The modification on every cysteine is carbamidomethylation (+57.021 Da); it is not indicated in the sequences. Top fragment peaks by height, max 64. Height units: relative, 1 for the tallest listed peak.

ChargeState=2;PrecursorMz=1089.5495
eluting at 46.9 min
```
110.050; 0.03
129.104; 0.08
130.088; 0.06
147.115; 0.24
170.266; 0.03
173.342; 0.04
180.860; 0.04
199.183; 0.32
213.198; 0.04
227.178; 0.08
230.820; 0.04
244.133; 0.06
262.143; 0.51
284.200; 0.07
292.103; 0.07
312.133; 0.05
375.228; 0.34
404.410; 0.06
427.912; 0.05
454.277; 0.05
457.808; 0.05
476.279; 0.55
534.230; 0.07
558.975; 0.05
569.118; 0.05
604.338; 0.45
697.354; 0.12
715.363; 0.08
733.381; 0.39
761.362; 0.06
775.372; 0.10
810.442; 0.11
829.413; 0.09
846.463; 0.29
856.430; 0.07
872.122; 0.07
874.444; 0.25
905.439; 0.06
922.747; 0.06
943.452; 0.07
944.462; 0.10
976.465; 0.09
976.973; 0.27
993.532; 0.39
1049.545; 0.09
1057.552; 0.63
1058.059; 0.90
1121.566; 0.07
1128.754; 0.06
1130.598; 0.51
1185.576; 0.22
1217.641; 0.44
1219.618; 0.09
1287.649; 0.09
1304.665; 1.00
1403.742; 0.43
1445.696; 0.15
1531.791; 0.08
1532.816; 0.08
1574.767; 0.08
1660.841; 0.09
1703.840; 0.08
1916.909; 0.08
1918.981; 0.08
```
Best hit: LLGSM[+15.9949]EQVSSHFLEQTLDK
Posterior probability: 0.99
Lower-ranked matches: none
Modifications: oxidation on M5
Theoretical neutral mass: 2177.0674 Da
From protein: Integrator complex subunit 4 (INTS4, Q96HW7)
Species: Homo sapiens
Peaks accounted for: 147.12 y1, 262.14 y2, 375.23 y3, 476.28 y4, 604.34 y5, 733.38 y6, 846.46 y7, 993.53 y8, 1130.60 y9, 1217.64 y10, 1304.67 y11, 1403.74 y12, 1531.79 y13, 1660.84 y14, 976.47 y17^2+, 227.18 b2, 284.20 b3, 775.37 b7, 874.44 b8, 1185.58 b11, 1574.77 b14, 129.10 y1-H2O, 130.09 y1-NH3, 244.13 y2-H2O, 715.36 y6-H2O, 1287.65 y11-NH3, 810.44 b8-CH4SO, 856.43 b8-H2O, 943.45 b9-H2O, 944.46 b9-NH3, 1121.57 b11-CH4SO, 199.18 a2, 1057.55 precursor-CH4SO^2+, 312.13 int. SSH, 1058.06 precursor-CH4SO^2+ 13C

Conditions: The sample derives from Homo sapiens. The enzyme used for digestion was trypsin. Fragment ions were generated by HCD.